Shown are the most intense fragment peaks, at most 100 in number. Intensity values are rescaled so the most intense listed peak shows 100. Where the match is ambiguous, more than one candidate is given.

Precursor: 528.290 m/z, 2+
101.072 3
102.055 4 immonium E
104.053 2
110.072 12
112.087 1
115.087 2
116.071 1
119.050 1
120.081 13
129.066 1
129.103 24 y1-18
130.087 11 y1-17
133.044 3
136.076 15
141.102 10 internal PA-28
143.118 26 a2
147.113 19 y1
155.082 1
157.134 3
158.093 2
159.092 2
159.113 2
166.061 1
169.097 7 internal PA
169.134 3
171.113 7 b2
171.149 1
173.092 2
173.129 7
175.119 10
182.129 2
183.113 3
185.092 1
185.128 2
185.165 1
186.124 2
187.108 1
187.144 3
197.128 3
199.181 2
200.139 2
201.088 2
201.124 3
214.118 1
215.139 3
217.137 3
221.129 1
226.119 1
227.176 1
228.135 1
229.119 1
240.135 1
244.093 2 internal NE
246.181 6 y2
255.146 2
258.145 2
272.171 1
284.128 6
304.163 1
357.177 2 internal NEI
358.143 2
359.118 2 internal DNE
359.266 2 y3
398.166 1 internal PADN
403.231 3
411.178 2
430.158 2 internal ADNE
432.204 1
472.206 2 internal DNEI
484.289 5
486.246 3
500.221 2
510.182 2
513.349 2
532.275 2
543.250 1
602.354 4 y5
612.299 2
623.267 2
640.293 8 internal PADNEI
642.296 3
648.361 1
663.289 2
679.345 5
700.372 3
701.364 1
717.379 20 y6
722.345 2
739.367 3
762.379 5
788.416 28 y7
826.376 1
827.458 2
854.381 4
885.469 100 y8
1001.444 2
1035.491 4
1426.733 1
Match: GLPADNEIVK
Reliability: very high
Modified residues: none | Formula: C46H78N12O16 | Matched intensity: 58% | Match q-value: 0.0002 | Neutral mass: 1054.565 Da | Residues the ladder does not order: G1-L2, N6-E7

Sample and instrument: The origin of the sample is Trypanosoma brucei. Experimental condition: material: cells; time: bloodstream form. The protease used was trypsin. Mass spectrometer: Q Exactive. Fragment m/z values are singly charged equivalents where a charge could be assigned, and as recorded otherwise.